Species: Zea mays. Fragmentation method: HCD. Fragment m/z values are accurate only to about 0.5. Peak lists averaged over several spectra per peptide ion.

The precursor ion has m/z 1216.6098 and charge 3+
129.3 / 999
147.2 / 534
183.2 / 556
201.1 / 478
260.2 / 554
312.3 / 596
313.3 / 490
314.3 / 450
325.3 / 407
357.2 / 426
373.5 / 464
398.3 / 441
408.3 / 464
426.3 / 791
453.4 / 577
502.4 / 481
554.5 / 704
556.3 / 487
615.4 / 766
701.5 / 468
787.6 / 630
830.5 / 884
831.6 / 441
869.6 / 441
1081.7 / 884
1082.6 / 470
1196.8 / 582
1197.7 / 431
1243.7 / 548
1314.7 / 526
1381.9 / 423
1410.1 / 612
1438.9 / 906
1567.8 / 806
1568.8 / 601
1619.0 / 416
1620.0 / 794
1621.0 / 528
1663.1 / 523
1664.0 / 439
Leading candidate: TPGGIQFEGPGSDAKPITLTIENQDYMGDIEILK - confident, 99%
Modified residues: none
Formula: C161H255N39O55S
Matched intensity: 57%
Bonds covered: 16 of 33
Order not shown by the fragments: T1-I5, G9-D13, K15-I21, N23-Q24, Y26-M27, G28-D29
What each peak is:
147.2,y1
260.2,y2
373.5,y3
502.4,y4
615.4,y5
787.6,y7
1081.7,y9
1196.8,y10
1438.9,y12
1567.8,y13
1410.1,y26^2
426.3,b5
554.5,b6
701.5,b7
830.5,b8
1243.7,b13
1314.7,b14
831.6,b8 M+1
1082.6,y9 M+1
1197.7,y10 M+1
1568.8,y13 M+1